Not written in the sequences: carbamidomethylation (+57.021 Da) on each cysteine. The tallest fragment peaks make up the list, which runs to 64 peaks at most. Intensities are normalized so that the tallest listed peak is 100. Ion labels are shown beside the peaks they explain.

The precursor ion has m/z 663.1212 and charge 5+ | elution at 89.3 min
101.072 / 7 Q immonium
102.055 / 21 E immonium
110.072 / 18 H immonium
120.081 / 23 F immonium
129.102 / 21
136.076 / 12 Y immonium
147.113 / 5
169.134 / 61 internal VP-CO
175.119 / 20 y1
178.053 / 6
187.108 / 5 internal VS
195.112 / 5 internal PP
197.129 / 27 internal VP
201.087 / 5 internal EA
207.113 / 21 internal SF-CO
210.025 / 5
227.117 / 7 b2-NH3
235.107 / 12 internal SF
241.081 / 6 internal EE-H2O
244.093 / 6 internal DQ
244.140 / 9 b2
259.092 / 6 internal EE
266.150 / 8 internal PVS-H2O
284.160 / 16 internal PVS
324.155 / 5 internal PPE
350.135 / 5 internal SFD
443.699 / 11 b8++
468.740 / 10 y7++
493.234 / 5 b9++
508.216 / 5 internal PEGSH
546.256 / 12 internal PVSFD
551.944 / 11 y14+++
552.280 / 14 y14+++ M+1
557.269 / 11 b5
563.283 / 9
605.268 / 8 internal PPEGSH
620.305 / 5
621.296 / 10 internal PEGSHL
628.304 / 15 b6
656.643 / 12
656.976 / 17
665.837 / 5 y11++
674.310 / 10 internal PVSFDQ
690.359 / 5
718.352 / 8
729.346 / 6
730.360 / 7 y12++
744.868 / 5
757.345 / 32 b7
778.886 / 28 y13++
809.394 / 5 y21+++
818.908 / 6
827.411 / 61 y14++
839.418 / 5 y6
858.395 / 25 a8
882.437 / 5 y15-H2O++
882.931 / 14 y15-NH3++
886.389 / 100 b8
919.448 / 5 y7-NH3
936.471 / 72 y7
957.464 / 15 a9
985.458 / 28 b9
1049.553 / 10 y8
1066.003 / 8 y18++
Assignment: SRPSEAEEVPVSFDQPPEGSHLPCYNKVR, 0.99
Formula: C143H219N41O48S
Theoretical neutral mass: 3310.5677 Da
Share of listed intensity explained: 89%
Bond coverage: 15 of 28
From protein: CapZ-interacting protein (RCSD1, Q6JBY9)
Position in protein: 132-160
Taxon: Homo sapiens
Observed mass: 3310.570 Da

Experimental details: Sample: Homo sapiens. Conditions of this sample: material: peripheral blood mononuclear cells; treatment: inflammatory stimulation; extract: cytoplasmic protein fraction; method: Q Exactive, shotgun LC-MS/MS. Enzyme: trypsin. Fragmented by HCD.